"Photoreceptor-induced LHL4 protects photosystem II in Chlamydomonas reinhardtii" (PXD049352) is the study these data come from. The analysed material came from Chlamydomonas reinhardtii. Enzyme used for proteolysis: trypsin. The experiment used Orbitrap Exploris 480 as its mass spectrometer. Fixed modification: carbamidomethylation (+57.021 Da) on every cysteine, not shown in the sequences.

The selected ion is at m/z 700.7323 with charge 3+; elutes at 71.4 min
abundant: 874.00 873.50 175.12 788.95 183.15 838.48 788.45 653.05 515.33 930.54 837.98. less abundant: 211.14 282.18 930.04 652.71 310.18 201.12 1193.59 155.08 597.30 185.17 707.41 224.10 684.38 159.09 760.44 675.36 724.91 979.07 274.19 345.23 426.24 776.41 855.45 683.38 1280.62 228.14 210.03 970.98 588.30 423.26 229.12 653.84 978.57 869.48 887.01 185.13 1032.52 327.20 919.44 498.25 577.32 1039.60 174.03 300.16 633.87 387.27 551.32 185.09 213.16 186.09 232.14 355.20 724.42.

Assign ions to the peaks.
310.18,y2+ +YK
423.26,y3+ +L
551.32,y5+ +GA
707.41,y7+ +GV
724.42,y13++
788.45,y15++ +GA
837.98,y16++ +V
873.50,y17++ +A
930.04,y18++ +L
978.57,y19++ +P
652.71,y19+++
355.20,b4+
426.24,b5+ +A
224.10,b3-H2O+
887.01,b19-H2O++
327.20,a4+
228.14,internal AVG
282.18,internal PLA
653.05,y19+++ iso1
788.95,y15++ iso1
838.48,y16++ iso1
874.00,y17++ iso1
930.54,y18++ iso1
979.07,y19++ iso1

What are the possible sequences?
GSPLAVGAEIVRKDGVGALYK 99%